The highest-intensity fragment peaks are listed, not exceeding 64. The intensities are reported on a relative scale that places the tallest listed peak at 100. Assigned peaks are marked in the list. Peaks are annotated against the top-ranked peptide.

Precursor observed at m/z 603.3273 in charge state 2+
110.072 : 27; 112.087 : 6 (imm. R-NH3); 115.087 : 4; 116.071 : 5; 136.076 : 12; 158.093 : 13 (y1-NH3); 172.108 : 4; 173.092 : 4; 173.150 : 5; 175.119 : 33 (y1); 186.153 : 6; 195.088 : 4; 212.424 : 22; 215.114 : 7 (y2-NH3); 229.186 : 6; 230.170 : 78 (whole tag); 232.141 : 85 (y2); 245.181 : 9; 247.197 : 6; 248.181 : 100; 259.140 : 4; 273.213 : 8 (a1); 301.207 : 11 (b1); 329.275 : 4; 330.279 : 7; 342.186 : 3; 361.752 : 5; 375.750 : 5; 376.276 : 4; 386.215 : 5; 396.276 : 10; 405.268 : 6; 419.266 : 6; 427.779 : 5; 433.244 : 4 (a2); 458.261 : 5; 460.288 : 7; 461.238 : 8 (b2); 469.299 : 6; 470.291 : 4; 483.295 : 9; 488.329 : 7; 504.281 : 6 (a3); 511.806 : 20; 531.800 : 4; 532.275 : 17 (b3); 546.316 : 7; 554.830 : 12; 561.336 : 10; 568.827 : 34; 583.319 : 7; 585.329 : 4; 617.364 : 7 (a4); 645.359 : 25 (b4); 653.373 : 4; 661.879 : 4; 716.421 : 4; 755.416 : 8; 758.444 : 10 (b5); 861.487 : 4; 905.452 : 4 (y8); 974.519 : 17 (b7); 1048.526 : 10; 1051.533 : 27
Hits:
#1 (+229.16)-AC(+57.02)ALITDGR (99%)
PTMs: a TMT 6/10/11-plex tag on the N-terminus and carbamidomethylation on C2
Molecular formula: C47[13C]4H89N14[15N]O16S
Calculated monoisotopic mass: 1204.6437 Da
Precursor error: -3.0 ppm
Matched intensity: 42%
Bonds covered: 7 of 8
Organism: Synechococcus elongatus
Observed mass: 1204.640 Da

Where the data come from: Organism: Synechococcus elongatus PCC 7942 = FACHB-805. Enzyme: trypsin.